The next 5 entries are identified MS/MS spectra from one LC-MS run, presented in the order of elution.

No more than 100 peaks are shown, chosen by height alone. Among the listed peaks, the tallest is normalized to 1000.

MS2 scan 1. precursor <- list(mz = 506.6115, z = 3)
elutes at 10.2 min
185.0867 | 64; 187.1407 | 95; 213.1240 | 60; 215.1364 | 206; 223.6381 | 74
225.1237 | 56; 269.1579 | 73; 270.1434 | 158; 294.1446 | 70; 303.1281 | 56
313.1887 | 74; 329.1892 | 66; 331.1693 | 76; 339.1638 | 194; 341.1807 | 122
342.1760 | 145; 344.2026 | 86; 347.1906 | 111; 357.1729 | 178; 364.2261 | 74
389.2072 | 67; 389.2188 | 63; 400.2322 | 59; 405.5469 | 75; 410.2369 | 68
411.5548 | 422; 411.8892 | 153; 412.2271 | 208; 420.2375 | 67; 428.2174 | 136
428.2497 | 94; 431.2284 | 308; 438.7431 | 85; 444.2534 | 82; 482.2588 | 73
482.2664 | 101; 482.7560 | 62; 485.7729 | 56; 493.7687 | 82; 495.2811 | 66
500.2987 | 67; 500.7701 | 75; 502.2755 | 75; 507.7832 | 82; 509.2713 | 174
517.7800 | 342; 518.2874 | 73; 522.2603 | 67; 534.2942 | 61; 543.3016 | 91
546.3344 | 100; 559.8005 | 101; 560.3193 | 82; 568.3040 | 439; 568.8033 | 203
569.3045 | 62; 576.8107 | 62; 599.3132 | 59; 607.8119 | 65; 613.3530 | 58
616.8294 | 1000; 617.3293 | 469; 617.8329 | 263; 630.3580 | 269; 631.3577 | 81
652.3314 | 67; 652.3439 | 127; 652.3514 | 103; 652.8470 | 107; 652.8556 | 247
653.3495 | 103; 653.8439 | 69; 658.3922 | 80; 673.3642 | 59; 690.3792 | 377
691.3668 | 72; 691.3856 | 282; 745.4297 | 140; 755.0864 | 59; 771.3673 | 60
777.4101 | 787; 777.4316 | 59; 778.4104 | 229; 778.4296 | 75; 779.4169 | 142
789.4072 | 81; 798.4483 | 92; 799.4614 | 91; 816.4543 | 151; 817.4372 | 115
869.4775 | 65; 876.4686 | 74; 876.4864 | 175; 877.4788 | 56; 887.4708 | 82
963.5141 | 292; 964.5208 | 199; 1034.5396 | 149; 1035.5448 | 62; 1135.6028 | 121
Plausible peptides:
1) TLAPTASVSGSKAKAE (confidence 99%)
Elemental formula: C64H112N18O24 | Backbone bonds with an ion: 10 of 15
Peaks accounted for:
- y3, 347.1906
- y5, 546.3344
- y7, 690.3792
- y8, 777.4101
- y8^2+, 389.2072
- y9, 876.4864
- y9^2+, 438.7431
- y10, 963.5141
- y10^2+, 482.2588
- y11, 1034.5396
- y11^2+, 517.7800
- y12, 1135.6028
- y12^2+, 568.3040
- y13^2+, 616.8294
- y13^3+, 411.5548
- y14^2+, 652.3439
- b2, 215.1364
- y7-NH3, 673.3642
- y11-NH3^2+, 509.2713
- y13-H2O^2+, 607.8119
- a2, 187.1407
- int. APT, 270.1434
- int. APTA, 341.1807
- y13^3+ iso1, 411.8892
- y13^3+ iso2, 412.2271
- y10^2+ iso1, 482.7560
- y12^2+ iso1, 568.8033
- y12^2+ iso2, 569.3045
- y13^2+ iso1, 617.3293
- y13^2+ iso2, 617.8329
- y14^2+ iso1, 652.8470
- y14^2+ iso2, 653.3495
- y7 iso1, 691.3856
- y8 iso1, 778.4104
- y8 iso2, 779.4169
- y10 iso1, 964.5208
- y11 iso1, 1035.5448

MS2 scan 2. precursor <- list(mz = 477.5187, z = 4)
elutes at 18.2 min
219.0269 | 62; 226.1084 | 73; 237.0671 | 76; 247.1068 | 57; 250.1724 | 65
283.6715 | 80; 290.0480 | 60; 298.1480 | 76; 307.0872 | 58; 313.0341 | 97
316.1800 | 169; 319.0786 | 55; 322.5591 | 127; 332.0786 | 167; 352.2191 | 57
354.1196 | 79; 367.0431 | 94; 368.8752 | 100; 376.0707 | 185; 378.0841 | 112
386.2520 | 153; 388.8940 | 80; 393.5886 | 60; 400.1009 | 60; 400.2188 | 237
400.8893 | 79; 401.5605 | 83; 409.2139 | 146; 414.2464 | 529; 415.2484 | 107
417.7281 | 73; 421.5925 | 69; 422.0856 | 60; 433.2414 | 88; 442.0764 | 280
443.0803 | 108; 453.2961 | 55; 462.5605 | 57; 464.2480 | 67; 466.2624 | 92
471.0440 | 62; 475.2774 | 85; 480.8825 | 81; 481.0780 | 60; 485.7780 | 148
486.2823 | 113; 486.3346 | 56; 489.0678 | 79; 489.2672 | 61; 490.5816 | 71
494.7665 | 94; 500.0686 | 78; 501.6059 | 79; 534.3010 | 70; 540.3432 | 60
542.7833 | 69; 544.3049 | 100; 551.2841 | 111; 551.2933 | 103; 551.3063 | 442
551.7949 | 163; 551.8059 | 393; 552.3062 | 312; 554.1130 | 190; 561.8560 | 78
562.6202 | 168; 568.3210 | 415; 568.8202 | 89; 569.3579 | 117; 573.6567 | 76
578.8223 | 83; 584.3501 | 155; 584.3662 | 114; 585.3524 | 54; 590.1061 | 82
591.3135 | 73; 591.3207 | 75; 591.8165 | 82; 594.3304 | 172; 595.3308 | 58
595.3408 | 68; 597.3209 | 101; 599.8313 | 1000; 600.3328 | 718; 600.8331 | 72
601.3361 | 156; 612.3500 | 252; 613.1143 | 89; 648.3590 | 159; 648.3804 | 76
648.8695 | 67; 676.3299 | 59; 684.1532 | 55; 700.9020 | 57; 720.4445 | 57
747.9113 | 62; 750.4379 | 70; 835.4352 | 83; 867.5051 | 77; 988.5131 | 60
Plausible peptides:
1) ARSVPTPPPGPPRPPRPM (confidence 90%)
Elemental formula: C85H139N27O21S | Backbone bonds with an ion: 6 of 17
Peaks accounted for:
- y5, 597.3209
- y10^2+, 551.3063
- y11^2+, 599.8313
- y11^3+, 400.2188
- y12^2+, 648.3590
- y13^3+, 466.2624
- b4, 414.2464
- b6, 612.3500
- y11-NH3^2+, 591.3135
- b3-NH3, 298.1480
- a4, 386.2520
- a6, 584.3501
- b4 iso1, 415.2484
- y10^2+ iso1, 551.8059
- y10^2+ iso2, 552.3062
- a6 iso1, 585.3524
- y11-NH3^2+ iso1, 591.8165
- y11^2+ iso1, 600.3328
- y11^2+ iso2, 600.8331

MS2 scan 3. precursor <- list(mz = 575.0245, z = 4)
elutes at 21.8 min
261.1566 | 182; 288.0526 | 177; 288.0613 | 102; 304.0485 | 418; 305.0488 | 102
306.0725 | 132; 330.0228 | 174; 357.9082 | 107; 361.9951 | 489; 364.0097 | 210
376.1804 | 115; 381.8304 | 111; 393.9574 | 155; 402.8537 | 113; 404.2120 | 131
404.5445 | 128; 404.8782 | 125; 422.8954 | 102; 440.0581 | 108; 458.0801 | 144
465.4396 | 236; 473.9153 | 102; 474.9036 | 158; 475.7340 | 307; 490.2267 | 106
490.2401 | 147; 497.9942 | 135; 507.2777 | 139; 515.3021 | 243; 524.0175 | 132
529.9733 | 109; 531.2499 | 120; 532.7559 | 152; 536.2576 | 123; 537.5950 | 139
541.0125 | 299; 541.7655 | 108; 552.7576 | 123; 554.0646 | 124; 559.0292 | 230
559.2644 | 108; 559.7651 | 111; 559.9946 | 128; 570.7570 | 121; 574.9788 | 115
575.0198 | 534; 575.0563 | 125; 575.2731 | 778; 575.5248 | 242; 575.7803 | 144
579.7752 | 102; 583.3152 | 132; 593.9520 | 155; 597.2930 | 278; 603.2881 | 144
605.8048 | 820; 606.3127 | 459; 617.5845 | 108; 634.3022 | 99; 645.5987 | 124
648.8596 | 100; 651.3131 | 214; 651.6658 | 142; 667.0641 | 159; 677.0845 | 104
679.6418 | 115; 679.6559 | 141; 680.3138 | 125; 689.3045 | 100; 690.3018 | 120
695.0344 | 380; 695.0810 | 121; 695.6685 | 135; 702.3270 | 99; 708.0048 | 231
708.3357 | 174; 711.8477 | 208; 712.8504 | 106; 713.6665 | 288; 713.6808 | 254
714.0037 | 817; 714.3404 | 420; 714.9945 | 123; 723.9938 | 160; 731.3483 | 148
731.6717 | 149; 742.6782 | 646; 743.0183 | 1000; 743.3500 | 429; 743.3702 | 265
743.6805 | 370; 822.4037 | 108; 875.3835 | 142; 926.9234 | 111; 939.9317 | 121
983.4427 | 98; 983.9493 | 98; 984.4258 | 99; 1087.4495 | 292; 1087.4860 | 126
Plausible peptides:
1) ASGMARDWPDARGIWHNDNK (confidence 90%)
Elemental formula: C98H145N33O30S | Backbone bonds with an ion: 8 of 19
Peaks accounted for:
- y2, 261.1566
- y3, 376.1804
- y4, 490.2267
- y10^2+, 605.8048
- y10^3+, 404.2120
- y12^2+, 711.8477
- y12^3+, 474.9036
- y18^3+, 713.6665
- y19^3+, 742.6782
- b7, 689.3045
- b8, 875.3835
- b10, 1087.4495
- b16^3+, 603.2881
- b18^3+, 679.6418
- y10-NH3^2+, 597.2930
- precursor-NH3^4+, 570.7570
- precursor^4+, 575.0198
- y10^3+ iso1, 404.5445
- y10^3+ iso2, 404.8782
- precursor^4+ iso1, 575.2731
- precursor^4+ iso2, 575.5248
- precursor^4+ iso3, 575.7803
- y19^3+ iso1, 743.0183
- y19^3+ iso2, 743.3500
- y19^3+ iso3, 743.6805

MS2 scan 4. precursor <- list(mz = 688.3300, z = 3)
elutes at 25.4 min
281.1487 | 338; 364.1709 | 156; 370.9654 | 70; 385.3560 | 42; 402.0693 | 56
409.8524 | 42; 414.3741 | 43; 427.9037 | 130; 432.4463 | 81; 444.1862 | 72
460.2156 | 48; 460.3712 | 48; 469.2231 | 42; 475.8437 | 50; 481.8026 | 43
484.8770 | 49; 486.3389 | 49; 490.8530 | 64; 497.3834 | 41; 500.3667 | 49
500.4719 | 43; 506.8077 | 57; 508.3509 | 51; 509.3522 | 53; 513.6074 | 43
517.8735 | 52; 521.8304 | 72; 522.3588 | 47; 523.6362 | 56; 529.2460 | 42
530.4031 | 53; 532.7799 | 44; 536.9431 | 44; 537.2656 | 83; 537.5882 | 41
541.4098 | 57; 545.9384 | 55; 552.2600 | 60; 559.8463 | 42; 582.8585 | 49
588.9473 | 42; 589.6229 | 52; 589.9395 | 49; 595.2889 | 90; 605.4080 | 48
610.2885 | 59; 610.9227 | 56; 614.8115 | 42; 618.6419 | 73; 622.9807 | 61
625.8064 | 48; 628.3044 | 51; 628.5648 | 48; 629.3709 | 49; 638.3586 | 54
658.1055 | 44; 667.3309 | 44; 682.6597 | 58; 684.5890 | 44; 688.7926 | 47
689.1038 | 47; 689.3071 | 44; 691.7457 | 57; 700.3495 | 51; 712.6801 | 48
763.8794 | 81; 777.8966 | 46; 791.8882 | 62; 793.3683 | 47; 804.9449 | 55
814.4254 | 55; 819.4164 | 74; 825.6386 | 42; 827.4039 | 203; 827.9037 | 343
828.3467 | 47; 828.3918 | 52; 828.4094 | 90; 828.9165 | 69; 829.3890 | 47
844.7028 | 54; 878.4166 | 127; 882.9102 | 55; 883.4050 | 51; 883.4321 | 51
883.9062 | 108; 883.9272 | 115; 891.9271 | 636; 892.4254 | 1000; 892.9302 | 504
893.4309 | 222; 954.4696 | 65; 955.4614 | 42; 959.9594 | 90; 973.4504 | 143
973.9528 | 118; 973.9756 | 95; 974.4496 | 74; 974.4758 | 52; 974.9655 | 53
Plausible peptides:
1) QERDPTNIKWGEAGAEYV (confidence 90%)
Elemental formula: C90H135N25O31 | Backbone bonds with an ion: 7 of 17
Peaks accounted for:
- y2, 281.1487
- b4, 529.2460
- b6^2+, 364.1709
- b8, 954.4696
- b14^2+, 791.8882
- b15^2+, 827.4039
- b16^2+, 891.9271
- b17^2+, 973.4504
- b8-NH3^2+, 469.2231
- b9-H2O^2+, 532.7799
- b10-H2O^2+, 625.8064
- b16-H2O^2+, 882.9102
- precursor-NH3^3+, 682.6597
- int. WGEA, 444.1862
- b15^2+ iso1, 827.9037
- b15^2+ iso2, 828.4094
- b15^2+ iso3, 828.9165
- b16-H2O^2+ iso1, 883.4050
- b16-H2O^2+ iso2, 883.9062
- b16^2+ iso1, 892.4254
- b16^2+ iso2, 892.9302
- b16^2+ iso3, 893.4309
- b17^2+ iso1, 973.9528
- b17^2+ iso2, 974.4496

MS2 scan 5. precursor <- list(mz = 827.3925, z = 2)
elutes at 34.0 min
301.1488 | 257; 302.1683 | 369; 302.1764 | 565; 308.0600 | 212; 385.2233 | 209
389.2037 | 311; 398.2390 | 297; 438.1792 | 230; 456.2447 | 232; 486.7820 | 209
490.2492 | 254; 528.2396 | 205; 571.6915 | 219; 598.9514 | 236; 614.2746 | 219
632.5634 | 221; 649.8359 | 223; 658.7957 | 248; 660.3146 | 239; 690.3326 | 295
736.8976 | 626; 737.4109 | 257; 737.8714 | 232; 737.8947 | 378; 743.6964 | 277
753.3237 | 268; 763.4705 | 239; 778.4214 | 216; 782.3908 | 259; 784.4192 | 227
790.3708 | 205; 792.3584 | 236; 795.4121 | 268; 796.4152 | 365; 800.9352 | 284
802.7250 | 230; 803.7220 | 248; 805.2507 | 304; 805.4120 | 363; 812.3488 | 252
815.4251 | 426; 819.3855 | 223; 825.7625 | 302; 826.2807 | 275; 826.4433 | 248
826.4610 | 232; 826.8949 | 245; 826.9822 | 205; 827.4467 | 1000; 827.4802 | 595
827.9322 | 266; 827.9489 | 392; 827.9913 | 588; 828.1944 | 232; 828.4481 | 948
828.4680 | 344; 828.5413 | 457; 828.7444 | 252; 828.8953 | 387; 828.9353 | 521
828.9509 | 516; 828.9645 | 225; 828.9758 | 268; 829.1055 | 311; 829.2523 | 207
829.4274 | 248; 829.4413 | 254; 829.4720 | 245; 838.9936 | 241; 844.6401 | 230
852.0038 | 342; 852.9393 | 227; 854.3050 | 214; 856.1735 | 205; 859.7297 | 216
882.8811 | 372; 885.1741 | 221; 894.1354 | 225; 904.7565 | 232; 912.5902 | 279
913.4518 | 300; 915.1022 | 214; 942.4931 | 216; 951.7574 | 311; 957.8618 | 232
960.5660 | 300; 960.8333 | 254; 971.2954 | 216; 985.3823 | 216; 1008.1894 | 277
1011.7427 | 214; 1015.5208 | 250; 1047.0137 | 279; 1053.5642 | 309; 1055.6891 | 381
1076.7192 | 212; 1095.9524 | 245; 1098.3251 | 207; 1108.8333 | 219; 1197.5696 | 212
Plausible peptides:
1) TSQPNFFAAEATSPVS (confidence 90%)
Elemental formula: C73H108N18O26 | Backbone bonds with an ion: 5 of 15
Peaks accounted for:
- y3, 302.1683
- y4, 389.2037
- y5, 490.2492
- y7, 690.3326
- b5, 528.2396

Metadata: The sample was taken from Mus musculus. Sample details: material: muscle; extract: endogenous peptide extract. These are peptides measured without any protease digest. Instrument for these spectra: timsTOF HT.